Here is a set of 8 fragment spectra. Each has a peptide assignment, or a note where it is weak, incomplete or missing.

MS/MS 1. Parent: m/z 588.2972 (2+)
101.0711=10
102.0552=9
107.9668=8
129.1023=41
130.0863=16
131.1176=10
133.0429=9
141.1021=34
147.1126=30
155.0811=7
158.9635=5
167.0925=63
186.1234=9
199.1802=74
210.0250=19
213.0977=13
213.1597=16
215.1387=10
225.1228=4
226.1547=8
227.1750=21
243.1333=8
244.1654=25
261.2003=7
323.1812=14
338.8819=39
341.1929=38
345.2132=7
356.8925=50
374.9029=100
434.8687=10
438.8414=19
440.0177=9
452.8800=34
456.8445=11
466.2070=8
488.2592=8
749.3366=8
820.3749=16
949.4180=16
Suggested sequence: LLEAC(cam)TFH(cam)K, probability 90%
Modifications: carbamidomethylation on C5 and carbamidomethylation on H8; Precursor error: -0.5 ppm; Order taken from the database: C5-T6
Fragment annotation: immonium E at 102.0552 | y1-18 at 129.1023 | y1-17 at 130.0863 | immonium C(cam) at 133.0429 | y1 at 147.1126 | a2 at 199.1802 | b2 at 227.1750 | y2-18 at 323.1812 | y2 at 341.1929 | y7-18^2 at 466.2070 | y3 at 488.2592 | y5 at 749.3366 | y6 at 820.3749 | y7 at 949.4180

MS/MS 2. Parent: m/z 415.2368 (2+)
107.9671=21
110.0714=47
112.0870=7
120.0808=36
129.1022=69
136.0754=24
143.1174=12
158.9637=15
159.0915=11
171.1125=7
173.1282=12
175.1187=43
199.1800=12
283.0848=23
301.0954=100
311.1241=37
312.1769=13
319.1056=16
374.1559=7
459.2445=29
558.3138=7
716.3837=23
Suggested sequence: IGTVFHR, probability 99%
Modifications: none; Precursor error: -1.9 ppm; Termini: one end was not made by the enzyme; Order taken from the database: none
Fragment annotation: immonium H at 110.0714 | immonium R-17 at 112.0870 | immonium F at 120.0808 | a2 at 143.1174 | b2 at 171.1125 | y1 at 175.1187 | y2 at 312.1769 | y3 at 459.2445 | y4 at 558.3138 | y6 at 716.3837

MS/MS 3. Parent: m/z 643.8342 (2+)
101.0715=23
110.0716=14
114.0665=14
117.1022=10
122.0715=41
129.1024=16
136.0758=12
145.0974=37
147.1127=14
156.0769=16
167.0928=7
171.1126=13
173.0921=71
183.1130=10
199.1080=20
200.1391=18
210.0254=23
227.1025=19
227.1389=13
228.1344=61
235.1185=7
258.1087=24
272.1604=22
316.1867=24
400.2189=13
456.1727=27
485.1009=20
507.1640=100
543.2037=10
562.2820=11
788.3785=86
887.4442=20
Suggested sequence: TAVQVPENDSVK, probability 99%
Modifications: none; Precursor error: +1.9 ppm; Termini: one end was not made by the enzyme; Order taken from the database: T1-A2, P6-E7, N8-V11
Fragment annotation: immonium Q at 101.0715 | y1-18 at 129.1024 | a2 at 145.0974 | y1 at 147.1127 | b2 at 173.0921 | b3 at 272.1604 | y3-17 at 316.1867 | b4 at 400.2189 | internal PEND at 456.1727 | internal PENDS at 543.2037 | y5 at 562.2820 | y7 at 788.3785 | y8 at 887.4442

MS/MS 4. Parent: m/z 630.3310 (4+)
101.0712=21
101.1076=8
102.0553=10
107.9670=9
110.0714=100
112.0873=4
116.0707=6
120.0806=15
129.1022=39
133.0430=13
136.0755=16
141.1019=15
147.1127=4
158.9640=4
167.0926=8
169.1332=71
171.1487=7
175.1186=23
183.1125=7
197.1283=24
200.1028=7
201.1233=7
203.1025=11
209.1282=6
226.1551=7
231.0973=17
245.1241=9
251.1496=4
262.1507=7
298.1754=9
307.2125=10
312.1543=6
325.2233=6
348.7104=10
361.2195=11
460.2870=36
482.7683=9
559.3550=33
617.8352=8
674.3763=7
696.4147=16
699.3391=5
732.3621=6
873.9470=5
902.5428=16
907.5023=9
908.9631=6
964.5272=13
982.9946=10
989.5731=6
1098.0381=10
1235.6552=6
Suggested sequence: unassigned

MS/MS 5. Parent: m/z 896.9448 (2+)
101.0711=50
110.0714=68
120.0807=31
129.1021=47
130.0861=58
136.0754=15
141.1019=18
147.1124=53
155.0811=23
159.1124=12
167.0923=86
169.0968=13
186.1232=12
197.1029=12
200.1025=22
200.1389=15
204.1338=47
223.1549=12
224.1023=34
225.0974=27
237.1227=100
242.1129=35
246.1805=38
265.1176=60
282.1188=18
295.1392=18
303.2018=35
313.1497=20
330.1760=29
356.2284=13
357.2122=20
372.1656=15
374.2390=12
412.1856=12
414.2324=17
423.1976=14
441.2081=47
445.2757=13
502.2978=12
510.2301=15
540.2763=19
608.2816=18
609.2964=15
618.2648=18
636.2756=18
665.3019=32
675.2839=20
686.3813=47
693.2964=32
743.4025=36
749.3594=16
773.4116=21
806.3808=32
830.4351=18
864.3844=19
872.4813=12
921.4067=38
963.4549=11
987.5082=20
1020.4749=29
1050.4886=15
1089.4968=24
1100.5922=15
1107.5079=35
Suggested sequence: TYFSH(cam)IDVSPGSAQVK, probability 75%
Fragment annotation: immonium Q at 101.0711 | immonium H at 110.0714 | immonium F at 120.0807 | y1-18 at 129.1021 | y1-17 at 130.0861 | immonium Y at 136.0754 | y1 at 147.1124 | internal PG at 155.0811 | internal AQ at 200.1025 | internal SPG-18 at 224.1023 | a2 at 237.1227 | internal SPG at 242.1129 | y2 at 246.1805 | b2 at 265.1176 | internal SH(cam) at 282.1188 | internal PGSA at 313.1497 | y3-18 at 356.2284 | y3-17 at 357.2122 | y3 at 374.2390 | b3 at 412.1856 | internal H(cam)ID at 423.1976 | internal PGSAQ at 441.2081 | y4 at 445.2757 | internal SH(cam)ID at 510.2301 | internal PGSAQV at 540.2763 | a5 at 665.3019 | b5-18 at 675.2839 | y7 at 686.3813 | b5 at 693.2964 | y8 at 773.4116 | b6 at 806.3808 | y9 at 872.4813 | b7 at 921.4067 | y10 at 987.5082 | b8 at 1020.4749 | b9-18 at 1089.4968 | y11 at 1100.5922 | b9 at 1107.5079

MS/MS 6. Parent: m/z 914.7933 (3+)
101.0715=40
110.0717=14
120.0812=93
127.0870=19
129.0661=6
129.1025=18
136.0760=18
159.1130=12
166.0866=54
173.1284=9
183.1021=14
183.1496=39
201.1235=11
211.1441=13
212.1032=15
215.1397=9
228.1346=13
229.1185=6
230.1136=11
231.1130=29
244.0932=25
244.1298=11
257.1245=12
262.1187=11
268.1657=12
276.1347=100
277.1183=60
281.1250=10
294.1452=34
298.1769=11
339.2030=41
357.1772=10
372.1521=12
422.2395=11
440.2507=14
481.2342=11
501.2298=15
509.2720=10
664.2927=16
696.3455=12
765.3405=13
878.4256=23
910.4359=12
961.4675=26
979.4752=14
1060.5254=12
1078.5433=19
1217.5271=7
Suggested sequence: KDEGAYTLTVIDQQFNPIQTSVQF, probability 90%
Modifications: none; Precursor error: +1.2 ppm; Termini: one end was not made by the enzyme; Order taken from the database: K1-D2, E3-A5, I11-V22
Fragment annotation: immonium Q at 101.0715 | immonium F at 120.0812 | internal GA at 129.0661 | immonium Y at 136.0760 | y1 at 166.0866 | internal TV-28 at 173.1284 | internal PI-28 at 183.1496 | internal TV at 201.1235 | internal PI at 211.1441 | internal NP at 212.1032 | internal TL at 215.1397 | internal VQ at 228.1346 | internal ID at 229.1185 | internal QT at 230.1136 | internal DQ at 244.0932 | b2 at 244.1298 | internal QQ at 257.1245 | internal FN at 262.1187 | y2-18 at 276.1347 | y2-17 at 277.1183 | y2 at 294.1452 | internal PIQ at 339.2030 | internal IDQ at 357.1772 | internal DQQ at 372.1521 | internal PIQT at 440.2507 | b9-18^2 at 481.2342 | b5 at 501.2298 | b6 at 664.2927 | b7 at 765.3405 | b8 at 878.4256 | b9-18 at 961.4675 | b9 at 979.4752 | b10-18 at 1060.5254 | b10 at 1078.5433

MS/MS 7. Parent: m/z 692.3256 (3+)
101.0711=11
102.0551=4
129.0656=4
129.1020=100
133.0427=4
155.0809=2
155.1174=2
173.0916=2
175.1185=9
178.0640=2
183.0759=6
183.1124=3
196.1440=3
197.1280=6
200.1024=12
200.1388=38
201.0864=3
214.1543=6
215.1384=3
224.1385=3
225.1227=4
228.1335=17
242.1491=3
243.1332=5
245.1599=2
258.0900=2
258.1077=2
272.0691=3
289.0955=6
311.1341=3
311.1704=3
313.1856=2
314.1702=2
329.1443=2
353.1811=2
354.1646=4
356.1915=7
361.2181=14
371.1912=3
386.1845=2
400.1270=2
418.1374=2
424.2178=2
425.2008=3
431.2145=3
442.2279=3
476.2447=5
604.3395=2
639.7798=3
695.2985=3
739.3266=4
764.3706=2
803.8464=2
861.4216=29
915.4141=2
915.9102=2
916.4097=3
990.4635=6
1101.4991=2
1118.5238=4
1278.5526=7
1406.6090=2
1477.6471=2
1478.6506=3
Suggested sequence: (cam)-VAQLEAQC(cam)QEPC(cam)KDSVR, probability 70%
Fragment annotation: immonium Q at 101.0711 | immonium E at 102.0551 | a1 at 129.1020 | immonium C(cam) at 133.0427 | internal EA-28 at 173.0916 | y1 at 175.1185 | internal EA-18 at 183.0759 | internal AQ at 200.1024 | a2 at 200.1388 | internal EA at 201.0864 | internal QL-28 at 214.1543 | internal LE-28 at 215.1384 | internal LE-18 at 225.1227 | b2 at 228.1335 | internal QL at 242.1491 | internal LE at 243.1332 | internal PC(cam) at 258.0900 | internal QE at 258.1077 | internal QC(cam) at 289.0955 | internal EAQ-18 at 311.1341 | internal AQL at 313.1856 | internal LEA at 314.1702 | internal EAQ at 329.1443 | internal QLE-18 at 353.1811 | b3 at 356.1915 | y3 at 361.2181 | internal QLE at 371.1912 | internal PC(cam)K at 386.1845 | internal C(cam)QE-18 at 400.1270 | internal C(cam)QE at 418.1374 | y7^2 at 431.2145 | internal AQLE at 442.2279 | y4 at 476.2447 | y5 at 604.3395 | y10^2 at 639.7798 | y11-17^2 at 695.2985 | y12^2 at 739.3266 | y6 at 764.3706 | y13^2 at 803.8464 | y7 at 861.4216 | y15-18^2 at 915.4141 | y15-17^2 at 915.9102 | y15-17^2 iso1 at 916.4097 | y8 at 990.4635 | y9-17 at 1101.4991 | y9 at 1118.5238 | y10 at 1278.5526 | y11 at 1406.6090 | y12 at 1477.6471 | y12 iso1 at 1478.6506

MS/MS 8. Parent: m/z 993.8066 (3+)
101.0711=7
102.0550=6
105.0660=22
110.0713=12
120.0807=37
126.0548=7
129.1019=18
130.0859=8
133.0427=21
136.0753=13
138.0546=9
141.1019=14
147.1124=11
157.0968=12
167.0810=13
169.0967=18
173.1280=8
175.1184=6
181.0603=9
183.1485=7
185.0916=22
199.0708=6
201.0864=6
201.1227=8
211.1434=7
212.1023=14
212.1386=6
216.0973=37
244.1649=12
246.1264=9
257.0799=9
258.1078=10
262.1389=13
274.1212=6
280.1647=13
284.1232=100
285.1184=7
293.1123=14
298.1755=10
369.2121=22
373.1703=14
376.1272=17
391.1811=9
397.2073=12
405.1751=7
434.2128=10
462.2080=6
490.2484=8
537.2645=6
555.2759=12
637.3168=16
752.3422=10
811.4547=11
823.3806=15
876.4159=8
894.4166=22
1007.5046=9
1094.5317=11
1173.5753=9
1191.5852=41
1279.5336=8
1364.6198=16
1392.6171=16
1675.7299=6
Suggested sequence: SQC(cam)LAEIEHD(-h2o)NIPADLPSIAADFVEDK, probability 65%; else SQC(cam)LAEIE(-h2o)HDNIPADLPSIAADFVEDK, probability 10%; else SQC(cam)LAE(-h2o)IEHDNIPADLPSIAADFVEDK, probability 10%
The peaks do not settle the modification site.
Fragment annotation, taking the likeliest candidate: immonium Q at 101.0711 | immonium E at 102.0550 | immonium H at 110.0713 | immonium F at 120.0807 | y1-18 at 129.1019 | y1-17 at 130.0859 | immonium C(cam) at 133.0427 | y1 at 147.1124 | b2-17 at 199.0708 | b2 at 216.0973 | internal AAD at 258.1078 | y2 at 262.1389 | internal LPS-18 at 280.1647 | internal PAD at 284.1232 | internal LPS at 298.1755 | internal PSIA at 369.2121 | y3-18 at 373.1703 | b3 at 376.1272 | y3 at 391.1811 | internal IPAD at 397.2073 | internal AADF at 405.1751 | internal HD(-h2o)NI at 462.2080 | y4 at 490.2484 | internal PSIAAD at 555.2759 | y5 at 637.3168 | y6 at 752.3422 | y7 at 823.3806 | y8 at 894.4166 | y9 at 1007.5046 | y10 at 1094.5317 | y11-18 at 1173.5753 | y11 at 1191.5852 | b11 at 1279.5336 | a12 at 1364.6198 | b12 at 1392.6171 | b15 at 1675.7299

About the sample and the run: Sample from Rattus norvegicus. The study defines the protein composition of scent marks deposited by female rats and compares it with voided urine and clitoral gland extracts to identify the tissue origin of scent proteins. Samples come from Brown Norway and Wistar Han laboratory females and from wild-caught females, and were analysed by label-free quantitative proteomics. Digest: trypsin.